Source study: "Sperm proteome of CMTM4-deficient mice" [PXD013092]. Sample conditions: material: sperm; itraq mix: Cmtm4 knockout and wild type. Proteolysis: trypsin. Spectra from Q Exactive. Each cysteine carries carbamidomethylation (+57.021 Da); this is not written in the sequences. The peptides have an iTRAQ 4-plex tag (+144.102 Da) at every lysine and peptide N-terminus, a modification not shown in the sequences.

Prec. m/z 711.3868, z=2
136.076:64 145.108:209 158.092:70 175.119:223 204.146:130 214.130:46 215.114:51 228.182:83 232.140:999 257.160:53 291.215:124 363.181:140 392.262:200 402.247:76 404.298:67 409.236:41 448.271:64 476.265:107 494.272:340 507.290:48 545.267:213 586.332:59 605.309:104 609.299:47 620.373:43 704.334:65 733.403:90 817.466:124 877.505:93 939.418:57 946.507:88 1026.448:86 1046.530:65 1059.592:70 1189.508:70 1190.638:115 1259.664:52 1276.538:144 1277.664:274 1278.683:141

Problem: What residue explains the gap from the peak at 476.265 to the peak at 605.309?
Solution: The spacing of 129.044 matches glutamate (E), whose residue mass is 129.043.

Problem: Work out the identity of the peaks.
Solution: y1 +R = 175.119, y5 = 545.267, y6 +K = 817.466, y6(2+) = 409.236, y7 +E = 946.507, y8 +L = 1059.592, b1 +S = 232.140, b2 +M = 363.181, b3 +L = 476.265, b4 +E = 605.309, b5 +K = 877.505, b8 +PTD = 1190.638, y1-17 = 158.092, y2-18 = 214.130, y2-17 = 215.114, a1 = 204.146, a3 = 448.271, internal EK = 402.247, internal KPTD = 586.332, cleaved tag = 145.108

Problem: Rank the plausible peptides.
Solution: SMLEKPTDGR, very high

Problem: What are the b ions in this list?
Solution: b1, b2, b3, b4, b5 and b8.

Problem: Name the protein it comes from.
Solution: Angiotensin-converting enzyme (Ace, P09470), residues 351 to 360.